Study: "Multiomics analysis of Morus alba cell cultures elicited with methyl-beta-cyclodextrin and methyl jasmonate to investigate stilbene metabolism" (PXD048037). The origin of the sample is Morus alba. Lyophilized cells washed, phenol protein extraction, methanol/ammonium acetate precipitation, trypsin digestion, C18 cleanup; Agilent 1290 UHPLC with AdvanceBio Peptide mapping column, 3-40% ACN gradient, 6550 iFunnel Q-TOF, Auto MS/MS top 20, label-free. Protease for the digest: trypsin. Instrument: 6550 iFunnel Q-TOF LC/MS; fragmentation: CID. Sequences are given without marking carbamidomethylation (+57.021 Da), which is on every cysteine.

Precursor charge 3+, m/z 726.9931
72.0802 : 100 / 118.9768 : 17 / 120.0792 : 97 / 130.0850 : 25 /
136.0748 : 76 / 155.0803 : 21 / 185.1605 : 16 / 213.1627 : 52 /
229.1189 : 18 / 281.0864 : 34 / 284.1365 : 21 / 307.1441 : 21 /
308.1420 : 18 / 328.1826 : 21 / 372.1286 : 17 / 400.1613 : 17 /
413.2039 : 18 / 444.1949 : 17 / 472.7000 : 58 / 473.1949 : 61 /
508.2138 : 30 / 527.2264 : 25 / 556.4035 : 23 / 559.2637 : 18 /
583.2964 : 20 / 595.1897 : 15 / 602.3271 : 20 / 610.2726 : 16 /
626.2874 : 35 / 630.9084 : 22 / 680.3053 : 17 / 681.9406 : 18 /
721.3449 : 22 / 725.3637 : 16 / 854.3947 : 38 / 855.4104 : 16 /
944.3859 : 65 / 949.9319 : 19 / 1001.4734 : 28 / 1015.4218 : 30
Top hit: (fo)-HDFVVVEFYAPWCGHCK (prob. 50%) or another sequence or form (prob. 50%)
Precursor neutral mass: 2177.957 Da
Peak annotations: 72.0802 immonium V | 120.0792 immonium F | 130.0850 y1-NH3 | 136.0748 immonium Y | 229.1189 VE internal | 281.0864 b2 | 284.1365 PW internal | 307.1441 y2 | 400.1613 a3 | 444.1949 y3 | 472.7000 y7^2 | 508.2138 y8^2 | 527.2264 b4 | 626.2874 b5 | 725.3637 b6 | 854.3947 b7 | 944.3859 y7 | 949.9319 y15^2 | 1001.4734 b8 | 1015.4218 y8